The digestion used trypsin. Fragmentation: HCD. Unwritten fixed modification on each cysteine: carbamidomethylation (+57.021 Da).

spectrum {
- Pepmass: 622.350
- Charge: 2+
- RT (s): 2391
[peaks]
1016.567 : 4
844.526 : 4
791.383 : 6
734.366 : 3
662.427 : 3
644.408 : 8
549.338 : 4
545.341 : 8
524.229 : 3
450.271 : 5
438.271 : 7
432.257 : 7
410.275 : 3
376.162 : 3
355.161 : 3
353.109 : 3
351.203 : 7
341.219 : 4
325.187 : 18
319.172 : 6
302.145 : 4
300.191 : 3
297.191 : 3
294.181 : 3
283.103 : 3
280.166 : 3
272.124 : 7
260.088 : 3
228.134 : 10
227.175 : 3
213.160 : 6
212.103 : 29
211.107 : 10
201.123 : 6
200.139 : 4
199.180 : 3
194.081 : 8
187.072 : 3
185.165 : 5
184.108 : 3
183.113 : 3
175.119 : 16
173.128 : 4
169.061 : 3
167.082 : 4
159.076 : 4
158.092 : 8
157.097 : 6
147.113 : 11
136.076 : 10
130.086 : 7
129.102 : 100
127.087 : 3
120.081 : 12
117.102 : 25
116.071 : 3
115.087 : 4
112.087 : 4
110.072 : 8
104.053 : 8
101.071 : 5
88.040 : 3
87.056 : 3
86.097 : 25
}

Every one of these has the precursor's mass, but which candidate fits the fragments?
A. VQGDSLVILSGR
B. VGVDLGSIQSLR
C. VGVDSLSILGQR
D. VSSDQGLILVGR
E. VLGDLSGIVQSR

A. The counts of b and y ions that match are 8 for A, 2 for B, 2 for C, 1 for D and 2 for E.

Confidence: 90%
What each peak is:
ion	m/z
imm L/I	86.097
imm D	88.040
imm Q	101.071
imm R-NH3	112.087
y1-NH3	158.092
y1	175.119
a2	200.139
b2-NH3	211.107
b2	228.134
int GDS	260.088
int SLV	300.191
y3-NH3	302.145
y3	319.172
y4	432.257
y5	545.341
y6	644.408
y8	844.526
y10	1016.567